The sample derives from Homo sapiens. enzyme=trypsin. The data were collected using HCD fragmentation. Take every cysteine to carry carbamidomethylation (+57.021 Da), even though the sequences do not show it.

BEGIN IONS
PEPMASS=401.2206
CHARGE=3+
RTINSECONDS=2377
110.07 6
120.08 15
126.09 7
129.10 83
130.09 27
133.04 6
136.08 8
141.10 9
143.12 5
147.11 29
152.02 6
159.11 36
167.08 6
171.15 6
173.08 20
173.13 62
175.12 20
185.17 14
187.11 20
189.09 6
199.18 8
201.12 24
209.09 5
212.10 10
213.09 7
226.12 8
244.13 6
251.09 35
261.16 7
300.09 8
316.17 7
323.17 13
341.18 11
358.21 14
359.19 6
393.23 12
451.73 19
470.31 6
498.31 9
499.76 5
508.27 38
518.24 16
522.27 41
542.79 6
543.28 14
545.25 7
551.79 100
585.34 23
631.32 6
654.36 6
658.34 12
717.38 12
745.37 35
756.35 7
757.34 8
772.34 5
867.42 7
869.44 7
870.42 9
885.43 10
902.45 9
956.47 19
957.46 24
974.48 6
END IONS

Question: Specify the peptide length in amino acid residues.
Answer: 10 residues long.

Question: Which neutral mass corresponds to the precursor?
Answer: 1200.640 Da, found by subtracting 1.00728 from the m/z and multiplying the difference by 3.

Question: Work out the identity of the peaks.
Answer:
m/z 147.11: y1 +K
m/z 261.16: y2 +N
m/z 358.21: y3 +P
m/z 518.24: y4 +C
m/z 902.45: y7 +LRD
m/z 451.73: y7^2
m/z 508.27: y8^2 +L
m/z 551.79: y9^2 +S
m/z 187.11: b2 +VS
m/z 129.10: y1-H2O
m/z 130.09: y1-NH3
m/z 244.13: y2-NH3
m/z 341.18: y3-NH3
m/z 885.43: y7-NH3
m/z 499.76: y8-NH3^2
m/z 542.79: y9-H2O^2
m/z 543.28: y9-NH3^2
m/z 159.11: a2
m/z 470.31: internal-SLLR
m/z 498.31: internal-LLRD
m/z 545.25: internal-LRDC
m/z 133.04: immonium C(cam)

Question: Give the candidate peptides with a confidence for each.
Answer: VSLLRDCPNK
Assignment confidence: 99%

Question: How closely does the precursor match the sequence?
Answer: +9.5 ppm, based on a calculated m/z of 401.2168.

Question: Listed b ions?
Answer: b2.

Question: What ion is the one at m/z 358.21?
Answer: The peak at m/z 358.21 is y3: the last 3 residues (PNK), charge 1+.

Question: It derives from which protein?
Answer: Xanthine dehydrogenase/oxidase (XDH, P47989), residues 1242 to 1251.